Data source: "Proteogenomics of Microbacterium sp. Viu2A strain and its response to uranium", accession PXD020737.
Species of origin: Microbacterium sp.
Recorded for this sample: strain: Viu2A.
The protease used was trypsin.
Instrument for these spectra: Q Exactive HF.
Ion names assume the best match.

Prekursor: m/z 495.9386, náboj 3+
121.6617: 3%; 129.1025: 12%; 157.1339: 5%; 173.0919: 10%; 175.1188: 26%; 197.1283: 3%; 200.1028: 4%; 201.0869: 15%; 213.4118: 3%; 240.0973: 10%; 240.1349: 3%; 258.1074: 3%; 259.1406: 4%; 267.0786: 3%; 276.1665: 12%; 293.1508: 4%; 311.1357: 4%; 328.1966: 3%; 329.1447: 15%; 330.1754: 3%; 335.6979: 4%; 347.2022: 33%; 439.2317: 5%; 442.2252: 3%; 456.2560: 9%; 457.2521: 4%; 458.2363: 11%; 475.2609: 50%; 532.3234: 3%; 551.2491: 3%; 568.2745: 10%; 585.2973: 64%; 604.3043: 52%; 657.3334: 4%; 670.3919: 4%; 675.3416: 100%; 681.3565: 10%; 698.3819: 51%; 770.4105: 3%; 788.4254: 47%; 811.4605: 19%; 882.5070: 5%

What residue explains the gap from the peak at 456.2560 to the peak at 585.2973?
The gap comes to 129.0413. The residue that fits is glutamate (E), residue mass 129.0426.

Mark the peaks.
675.3416: y6
585.2973: b5
604.3043: y5
698.3819: b6
475.2609: y4
788.4254: y7
347.2022: y3
175.1188: y1
811.4605: b7
201.0869: internal AE
329.1447: internal AQE
276.1665: y2
458.2363: y4-NH3
568.2745: b5-NH3
240.0973: internal QE-H2O
681.3565: b6-NH3
173.0919: internal AT
456.2560: b4
882.5070: b8
439.2317: b4-NH3
259.1406: y2-NH3
200.1028: internal QA
457.2521: y4-H2O
670.3919: a6
657.3334: y6-H2O
293.1508: b5^2
311.1357: internal AQE-H2O
330.1754: y3-NH3
240.1349: b2-NH3
770.4105: y7-H2O
258.1074: internal QE
328.1966: b3

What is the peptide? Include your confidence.
#1 KQAQEILAEQATR (prob. 99%)

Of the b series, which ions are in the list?
b3, b4, b5, b6, b7 and b8.